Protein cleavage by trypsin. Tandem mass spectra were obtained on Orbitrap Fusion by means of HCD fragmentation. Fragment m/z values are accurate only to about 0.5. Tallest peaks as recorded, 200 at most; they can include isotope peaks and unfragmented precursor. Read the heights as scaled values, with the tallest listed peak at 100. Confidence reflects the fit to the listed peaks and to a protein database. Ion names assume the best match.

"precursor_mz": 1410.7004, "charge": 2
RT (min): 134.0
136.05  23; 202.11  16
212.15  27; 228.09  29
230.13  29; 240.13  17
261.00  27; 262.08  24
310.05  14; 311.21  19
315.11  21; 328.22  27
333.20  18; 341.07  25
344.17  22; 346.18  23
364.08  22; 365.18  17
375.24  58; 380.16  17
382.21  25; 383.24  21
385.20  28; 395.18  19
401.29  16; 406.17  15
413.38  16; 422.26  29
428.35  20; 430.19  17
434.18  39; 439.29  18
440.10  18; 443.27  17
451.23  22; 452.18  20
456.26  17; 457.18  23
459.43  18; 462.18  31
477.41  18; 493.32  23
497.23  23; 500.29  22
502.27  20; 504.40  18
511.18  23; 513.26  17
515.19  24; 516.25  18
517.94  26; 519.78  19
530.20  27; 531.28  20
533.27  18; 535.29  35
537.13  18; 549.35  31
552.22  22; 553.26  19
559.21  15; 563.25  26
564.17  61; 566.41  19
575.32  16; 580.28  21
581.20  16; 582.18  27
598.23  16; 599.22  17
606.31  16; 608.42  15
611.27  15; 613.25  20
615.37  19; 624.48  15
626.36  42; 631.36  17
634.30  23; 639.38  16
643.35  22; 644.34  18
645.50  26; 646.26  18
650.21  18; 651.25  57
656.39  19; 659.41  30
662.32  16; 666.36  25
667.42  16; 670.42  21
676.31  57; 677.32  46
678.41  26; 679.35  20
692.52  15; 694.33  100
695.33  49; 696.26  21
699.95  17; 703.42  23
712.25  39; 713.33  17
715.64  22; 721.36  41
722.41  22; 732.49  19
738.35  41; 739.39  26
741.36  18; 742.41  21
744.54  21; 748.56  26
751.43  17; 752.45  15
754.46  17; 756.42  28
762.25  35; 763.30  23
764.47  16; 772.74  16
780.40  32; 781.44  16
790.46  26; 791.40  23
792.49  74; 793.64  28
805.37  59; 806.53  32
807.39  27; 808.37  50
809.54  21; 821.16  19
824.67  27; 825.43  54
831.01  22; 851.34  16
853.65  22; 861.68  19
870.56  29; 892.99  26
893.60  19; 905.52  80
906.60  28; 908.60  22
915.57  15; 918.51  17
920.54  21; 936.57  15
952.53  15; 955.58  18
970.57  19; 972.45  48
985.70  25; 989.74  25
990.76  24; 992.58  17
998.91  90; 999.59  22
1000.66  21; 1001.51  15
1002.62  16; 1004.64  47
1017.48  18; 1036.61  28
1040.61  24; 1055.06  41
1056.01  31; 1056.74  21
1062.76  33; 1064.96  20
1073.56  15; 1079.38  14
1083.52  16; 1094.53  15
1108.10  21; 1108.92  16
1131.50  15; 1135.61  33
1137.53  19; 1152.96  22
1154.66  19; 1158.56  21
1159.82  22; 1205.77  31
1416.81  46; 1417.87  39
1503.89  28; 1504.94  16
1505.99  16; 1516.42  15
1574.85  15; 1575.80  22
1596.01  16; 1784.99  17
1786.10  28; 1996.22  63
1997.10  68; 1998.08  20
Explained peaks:
Y immonium	136.05
y3	333.20
b3	375.24
b4 or y4	462.18
y5	533.27
b5	549.35
y6	634.30
b6-18	694.33
b6-18+i	695.33
y7-18	703.42
b6	712.25
b6+i	713.33
y7	721.36
y7+i	722.41
y8	792.49
y8+i	793.64
b7-17	808.37
b7-17+i	809.54
b7	825.43
y9	905.52
y9+i	906.60
y20^2	998.91
y10	1004.64
b9	1036.61
y21^2	1055.06
y11	1135.61
y14	1416.81
y14+i	1417.87
y15	1503.89
y15+i	1504.94
y16	1574.85
y18	1784.99
y20	1996.22
y20+i	1997.10
ID: MENSSYLPNPLASPALMVLASTAEASR
Reliability: 0.99
Other contenders: none
PTMs: none
Chemical formula: C121H198N32O41S2
Monoisotopic mass: 2819.3834 Da
Precursor error: +1.0 ppm
Share of listed intensity explained: 27%
Bonds covered: 16 of 26
Source protein: E3 ubiquitin-protein ligase RNF220 (RNF220, Q5VTB9)
Residues the ladder does not order: M1-N3, P8-N9, P10-L11, P14-L16, A23-E24, A25-R27